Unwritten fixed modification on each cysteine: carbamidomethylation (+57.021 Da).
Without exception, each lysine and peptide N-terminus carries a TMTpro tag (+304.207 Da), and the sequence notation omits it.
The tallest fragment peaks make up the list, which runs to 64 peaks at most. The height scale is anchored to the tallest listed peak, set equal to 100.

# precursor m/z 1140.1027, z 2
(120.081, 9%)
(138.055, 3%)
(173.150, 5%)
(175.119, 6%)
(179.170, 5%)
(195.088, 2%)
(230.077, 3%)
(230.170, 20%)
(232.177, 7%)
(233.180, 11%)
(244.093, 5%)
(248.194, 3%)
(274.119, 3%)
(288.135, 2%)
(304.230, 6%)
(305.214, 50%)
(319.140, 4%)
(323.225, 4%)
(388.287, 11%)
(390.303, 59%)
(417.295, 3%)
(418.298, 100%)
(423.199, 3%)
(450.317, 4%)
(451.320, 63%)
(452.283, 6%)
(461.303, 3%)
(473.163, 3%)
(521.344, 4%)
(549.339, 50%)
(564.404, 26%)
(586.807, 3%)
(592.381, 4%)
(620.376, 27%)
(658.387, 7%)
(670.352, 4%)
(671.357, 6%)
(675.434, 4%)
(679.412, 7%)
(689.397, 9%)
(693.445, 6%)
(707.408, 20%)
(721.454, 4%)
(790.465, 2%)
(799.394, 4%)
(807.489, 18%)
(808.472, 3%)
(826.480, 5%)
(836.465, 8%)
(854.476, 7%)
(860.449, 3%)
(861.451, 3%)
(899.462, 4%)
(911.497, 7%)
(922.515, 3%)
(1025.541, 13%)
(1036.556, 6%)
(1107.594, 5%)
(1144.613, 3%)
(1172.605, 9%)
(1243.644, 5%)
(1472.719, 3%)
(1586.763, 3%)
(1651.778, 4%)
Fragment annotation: imm(F) = 120.081 | internal-ND = 230.077 | internal-NE = 244.093 | intact tag = 305.214 | internal-FGN = 319.140 | a1 = 390.303 | b1 = 418.298 | y1 = 451.320 | internal-NDNE = 473.163 | a2 = 521.344 | b2 = 549.339 | y2 = 564.404 | a3 = 592.381 | b3 = 620.376 | y3-18 = 675.434 | a4 = 679.412 | b4-18 = 689.397 | y3 = 693.445 | b4 = 707.408 | y4-17 = 790.465 | y4 = 807.489 | a5 = 826.480 | b5-18 = 836.465 | b5 = 854.476 | b6 = 911.497 | y5 = 922.515 | b7 = 1025.541 | y6 = 1036.556 | y7 = 1107.594 | a8 = 1144.613 | b8 = 1172.605 | b9 = 1243.644 | b11 = 1472.719 | b12 = 1586.763
Likeliest peptide: IMASFGNFANDNEIK 0.99
Mods: only the fixed ones | Chemical formula: C89[13C]14H161N21[15N]4O30S | Matched intensity: 78% | Bonds covered: 14 of 14 | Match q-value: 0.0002 | Taxon: Rattus norvegicus | Residues whose order the peaks leave open: none

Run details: In terms of species, the sample is from Rattus norvegicus. Sample details: material: whole brain. Digestion protease: trypsin. Run on Orbitrap Fusion, fragmented with HCD.